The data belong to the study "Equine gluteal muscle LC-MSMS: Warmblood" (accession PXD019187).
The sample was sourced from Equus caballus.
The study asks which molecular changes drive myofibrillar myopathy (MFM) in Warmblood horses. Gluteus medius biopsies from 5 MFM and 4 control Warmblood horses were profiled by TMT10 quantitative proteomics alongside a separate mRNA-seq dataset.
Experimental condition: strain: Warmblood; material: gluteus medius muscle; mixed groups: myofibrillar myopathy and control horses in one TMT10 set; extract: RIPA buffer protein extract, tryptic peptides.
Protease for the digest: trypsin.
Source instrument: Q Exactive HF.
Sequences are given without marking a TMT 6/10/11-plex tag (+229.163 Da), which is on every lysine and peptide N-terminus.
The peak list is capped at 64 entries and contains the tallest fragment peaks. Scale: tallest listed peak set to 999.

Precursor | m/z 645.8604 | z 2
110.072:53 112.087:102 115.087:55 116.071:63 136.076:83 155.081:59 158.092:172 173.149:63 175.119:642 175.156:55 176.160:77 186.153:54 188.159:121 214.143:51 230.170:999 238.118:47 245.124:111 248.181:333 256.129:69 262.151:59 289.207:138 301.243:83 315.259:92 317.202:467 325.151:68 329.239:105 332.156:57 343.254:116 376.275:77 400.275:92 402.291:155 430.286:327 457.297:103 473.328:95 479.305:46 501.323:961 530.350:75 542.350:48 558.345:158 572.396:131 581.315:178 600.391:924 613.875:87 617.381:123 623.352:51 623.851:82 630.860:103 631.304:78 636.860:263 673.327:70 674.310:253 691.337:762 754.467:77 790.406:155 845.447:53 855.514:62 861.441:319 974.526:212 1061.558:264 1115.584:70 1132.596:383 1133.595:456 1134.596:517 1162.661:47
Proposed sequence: SIAVPGTSSSR
ID confidence: very strong, 99%
Modified residues: only the fixed ones
Formula: C51[13C]4H96N15[15N]O19
Calculated mass: 1289.7142 Da
Matched intensity: 63%
Cleavages seen: 8 of 10
Residues the ladder does not order: P5-G6
Fragment annotation: {"175.119": "y1", "262.151": "y2", "691.337": "y7", "790.406": "y8", "861.441": "y9", "974.526": "y10", "317.202": "b1", "430.286": "b2", "501.323": "b3", "600.391": "b4", "754.467": "b6", "855.514": "b7", "158.092": "y1-NH3", "245.124": "y2-NH3", "332.156": "y3-NH3", "673.327": "y7-H2O", "674.310": "y7-NH3", "289.207": "a1", "402.291": "a2", "473.328": "a3", "572.396": "a4", "636.860": "p-H2O²⁺", "155.081": "internal PG", "238.118": "internal PGT-H2O", "256.129": "internal PGT", "112.087": "imm(R-NH3)", "230.170": "whole tag"}